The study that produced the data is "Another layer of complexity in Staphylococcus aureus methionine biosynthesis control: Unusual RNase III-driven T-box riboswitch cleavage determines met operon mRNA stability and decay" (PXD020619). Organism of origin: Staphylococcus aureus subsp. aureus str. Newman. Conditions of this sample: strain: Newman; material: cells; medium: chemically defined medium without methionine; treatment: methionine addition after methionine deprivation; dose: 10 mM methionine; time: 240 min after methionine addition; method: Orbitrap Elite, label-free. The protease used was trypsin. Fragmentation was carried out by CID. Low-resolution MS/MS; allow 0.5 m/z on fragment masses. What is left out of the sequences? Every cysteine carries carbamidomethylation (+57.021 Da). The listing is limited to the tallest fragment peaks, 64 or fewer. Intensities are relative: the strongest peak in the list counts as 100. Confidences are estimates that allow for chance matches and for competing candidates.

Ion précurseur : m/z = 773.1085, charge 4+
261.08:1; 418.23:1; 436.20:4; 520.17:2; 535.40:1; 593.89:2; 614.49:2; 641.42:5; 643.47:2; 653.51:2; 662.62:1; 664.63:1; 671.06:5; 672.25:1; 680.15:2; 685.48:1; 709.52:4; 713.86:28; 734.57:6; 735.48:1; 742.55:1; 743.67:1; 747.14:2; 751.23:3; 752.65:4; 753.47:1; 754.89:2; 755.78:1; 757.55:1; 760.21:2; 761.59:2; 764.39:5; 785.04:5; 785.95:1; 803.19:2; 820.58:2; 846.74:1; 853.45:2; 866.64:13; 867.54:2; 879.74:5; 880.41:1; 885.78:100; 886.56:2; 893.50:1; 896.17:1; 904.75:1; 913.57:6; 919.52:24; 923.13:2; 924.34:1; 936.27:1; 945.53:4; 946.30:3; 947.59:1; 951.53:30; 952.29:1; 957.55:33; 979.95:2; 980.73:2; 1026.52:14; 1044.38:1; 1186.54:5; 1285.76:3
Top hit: GYNTPVFSHQNLYTWGQCTYHVFNR, firm, 99%
Modifications: only the fixed ones; Error: +0.3 ppm; Share of listed intensity explained: 59%; Bond coverage: 6 of 24; Observed mass: 3088.405 Da; Residues the ladder does not order: G1-Y2, N3-N11, G16-R25
Annotated peaks:
y10++	641.42
y11++	734.57
y12++	785.04
y13++	866.64
y14++	923.13
y23+++	957.55
b12++	680.15
y21+++ or b22+++	885.78
y7-NH3 or y22+++	919.52
y23-H2O+++ or y23-NH3+++	951.53